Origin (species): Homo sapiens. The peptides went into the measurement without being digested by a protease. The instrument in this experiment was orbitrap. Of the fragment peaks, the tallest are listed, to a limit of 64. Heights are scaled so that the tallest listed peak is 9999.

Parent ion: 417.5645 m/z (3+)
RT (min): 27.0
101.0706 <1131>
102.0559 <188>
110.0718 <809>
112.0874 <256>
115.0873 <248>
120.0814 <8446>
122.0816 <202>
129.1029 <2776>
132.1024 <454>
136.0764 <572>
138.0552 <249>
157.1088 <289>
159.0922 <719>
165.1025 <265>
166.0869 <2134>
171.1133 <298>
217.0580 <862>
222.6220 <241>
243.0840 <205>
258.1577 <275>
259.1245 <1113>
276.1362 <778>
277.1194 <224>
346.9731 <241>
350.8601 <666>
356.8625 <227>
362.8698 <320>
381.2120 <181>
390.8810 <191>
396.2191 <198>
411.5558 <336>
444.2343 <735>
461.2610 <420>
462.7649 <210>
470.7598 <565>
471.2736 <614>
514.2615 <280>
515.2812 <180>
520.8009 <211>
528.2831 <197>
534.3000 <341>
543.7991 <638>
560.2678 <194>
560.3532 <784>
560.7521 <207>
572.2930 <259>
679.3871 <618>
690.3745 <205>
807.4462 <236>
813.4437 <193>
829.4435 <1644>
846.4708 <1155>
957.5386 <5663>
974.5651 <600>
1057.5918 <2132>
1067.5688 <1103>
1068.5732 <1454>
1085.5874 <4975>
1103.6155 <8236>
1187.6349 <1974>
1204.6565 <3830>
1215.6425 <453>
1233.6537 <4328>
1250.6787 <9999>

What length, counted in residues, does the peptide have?
Peptide length = 9 residues.

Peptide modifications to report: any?
None to report.

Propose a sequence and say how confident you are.
RTWQTRKQF, 0.99

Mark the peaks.
1250.6787 → precursor
120.0814 → F immonium
957.5386 → b_7
1085.5874 → b_8
166.0869 → y_1
829.4435 → b_6
1068.5732 → b_8-NH3
101.0706 → Q immonium
276.1362 → y_2-H2O
444.2343 → b_3
159.0922 → W immonium
679.3871 → y_5
470.7598 → b_7-NH3^2
534.3000 → b_8-H2O^2
411.5558 → precursor-H2O^3
258.1577 → b_2
572.2930 → b_4
112.0874 → R-NH3 immonium
222.6220 → b_3^2
807.4462 → y_6
277.1194 → y_2-NH3

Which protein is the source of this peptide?
Abnormal spindle-like microcephaly-associated protein (ASPM, Q8IZT6), residues 2871 to 2879.

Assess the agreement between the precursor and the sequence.
Since the calculated m/z is 417.5633, the error works out to +2.9 ppm.